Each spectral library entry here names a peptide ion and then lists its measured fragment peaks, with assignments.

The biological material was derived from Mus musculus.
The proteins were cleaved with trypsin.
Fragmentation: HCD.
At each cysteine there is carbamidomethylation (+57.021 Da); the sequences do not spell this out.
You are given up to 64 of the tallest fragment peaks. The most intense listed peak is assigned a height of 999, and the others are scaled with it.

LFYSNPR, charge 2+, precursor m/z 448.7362
102.056 34
110.072 44
112.051 71
120.081 613 imm(F)
129.103 66
130.050 24
130.087 23
136.062 288
136.076 146 imm(Y)
145.061 31
147.113 32
149.024 44
156.077 21
157.098 24
158.093 21 y1-NH3
159.077 35
159.113 40
167.056 41
169.053 25
169.134 55
171.077 20
173.129 26
175.072 39
175.119 146 y1
186.124 25
187.145 23
201.124 28
203.067 23
210.527 61
210.533 77
233.132 110
233.165 463 a2
251.167 61
253.130 34
255.145 101 y2-NH3
261.160 94 b2
272.172 88 y2
283.144 35
303.982 24
312.050 53
330.061 23
360.029 43
361.025 94
362.025 139
363.024 49
365.223 28
369.189 24 y3-NH3
378.702 20
386.215 32 y3
463.743 26
473.247 198 y4
514.267 41
524.746 37
579.362 23
581.288 41
618.301 37 y5-H2O
619.284 24 y5-NH3
635.317 31
636.311 999 y5
781.422 21
782.425 27
783.380 271 y6
869.457 24
926.477 40
Probability correct: 99%

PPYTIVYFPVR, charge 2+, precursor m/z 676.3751
110.507 27
120.081 94 imm(F)
126.055 228
136.076 428 imm(Y)
158.093 34 y1-NH3
167.118 112 a2
169.134 42 internal PV-CO
175.119 360 y1
185.165 37
187.144 64 internal TI-CO
195.113 150 b2
197.129 41 internal PV
200.140 18
215.139 55 internal TI
233.129 536 internal PY-CO
237.123 29 internal YT-CO
247.108 29 internal YT-H2O
261.124 377 internal PY
265.118 56 internal YT
303.978 123
318.145 32
344.161 123 internal PYT-H2O
354.214 196 y3-NH3
358.176 206 b3
360.193 38
362.171 299 internal PYT
371.240 189 y3
415.197 74
429.250 54
431.229 42 a4
441.214 87 b4-H2O
447.261 58
457.244 104
459.224 195 b4
475.255 92 internal PYTI
501.283 35 y4-NH3
518.309 270 y4
528.283 43
544.313 89 a5
546.329 18
554.298 62 b5-H2O
556.312 32
570.317 32 y9-H2O^2
572.309 120 b5
574.323 62 internal PYTIV
618.843 175 y10-H2O^2
627.848 158 y10^2
643.382 30 a6
654.862 39
667.369 115 parent-H2O^2
671.377 93 b6
681.372 732 y5
714.418 34
737.388 30 internal PYTIVY
758.863 32
780.441 953 y6
834.440 61 b7
893.526 600 y7
981.508 78 b8
994.573 999 y8
1139.625 41 y9-H2O
1157.636 657 y9
1236.678 18 y10-H2O
1254.689 687 y10
Probability correct: 99%

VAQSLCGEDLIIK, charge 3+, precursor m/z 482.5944
101.072 186 imm(Q)
102.056 145 imm(E)
110.072 92
116.017 255
120.081 478
129.103 258 y1-H2O
130.087 234 y1-NH3
133.043 999 imm(C(cam))
143.118 185 a2
147.113 438 y1
159.077 84
171.113 227 b2
173.129 87
177.102 62
184.600 72
187.072 117
193.114 175
198.087 126
199.181 59
200.103 117
201.124 175
209.756 342
216.098 119
227.176 67
229.119 90
236.150 146
260.197 373 y2
269.125 91 internal AQS-H2O
282.181 158
284.658 58
287.135 70 internal AQS
299.171 180 b3
300.192 75
302.098 126 internal GED
303.981 60
311.172 64
341.182 67
342.202 99 internal DLI
347.102 60 internal CGE
353.219 99
367.234 58
368.193 216 b4-H2O
373.281 139 y3
382.209 68
386.204 279 b4
387.188 62
415.183 262 internal GEDL
462.128 68 internal CGED
471.293 79 a5
474.246 69 y8^2
486.365 135 y4
499.286 83 b5
500.272 94
510.148 58
528.267 164
575.213 95
601.393 328 y5
677.377 85
688.297 59
730.435 115 y6
769.446 71 y7-H2O
787.457 736 y7
818.416 109
947.488 196 y8
Probability correct: 99%

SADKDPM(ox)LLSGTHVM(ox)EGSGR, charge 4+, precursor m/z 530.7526
101.071 83
110.072 82 imm(H)
112.051 226
129.103 125
131.082 269 a2
136.062 999
136.076 242
147.113 44
152.057 151
159.077 125 b2
164.057 45
173.129 57
175.119 69 y1
187.072 59
199.181 41
201.124 64
209.696 276
209.702 55
226.119 37
244.129 37
245.096 36
249.160 284
250.094 47
277.155 113
303.981 58
312.049 193
330.060 178
359.156 51 internal DKD
376.194 38 y4
444.704 52 y8^2
489.254 54
515.251 35
517.226 66 b5
521.750 36
523.738 43 y10^2
535.255 87 y15^3
546.768 50
567.255 226 y11^2
582.287 220
588.274 91 y6-CH4SO
591.797 34 y12-CH4SO^2
603.244 35
614.277 39 b6
619.308 42
623.796 104 y12^2
638.829 115
652.273 58 y6
654.974 44
680.338 46 y13^2
682.353 35
683.308 165
687.342 45 y7-CH4SO
694.344 40
699.379 37
706.371 37
718.382 37
720.357 90
751.339 45 y7
761.314 88 b7
770.383 43 y15-CH4SO^2
784.356 215
802.382 34 y15^2
874.398 56 b8
947.420 105
Probability correct: 99%

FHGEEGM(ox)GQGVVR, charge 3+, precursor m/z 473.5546
101.072 58 imm(Q)
102.055 56 imm(E)
110.072 292 imm(H)
112.051 332
120.081 193 imm(F)
129.066 58
129.103 648
130.087 118
132.077 153
136.062 999
136.076 162
141.066 84
147.113 286
152.057 66
158.093 88 y1-NH3
175.119 384 y1
186.087 58
187.072 67
195.077 62
201.124 180
209.951 317
209.957 136
213.087 90
215.139 60
226.082 157
243.109 459 internal GQG
247.145 63
257.140 68 a2
260.197 237
268.108 86
274.187 102 y2
285.135 243 b2
303.982 74
309.192 72
312.049 157
322.187 122
330.060 138
342.177 183 internal GQGV
359.668 71
361.648 73
370.654 57
400.231 83
403.198 65
407.678 85
430.277 685 y4
464.229 70
471.199 68 b4
504.245 60
513.314 102
520.248 84
535.766 57
540.297 68
540.798 86
541.307 71 y5-NH3
558.338 94 y5
577.313 75
581.268 64
598.331 213 y6-NH3
615.358 400 y6
639.253 121 b6-H2O
657.263 354 b6
669.404 91
731.432 63
732.434 64
Probability correct: 99%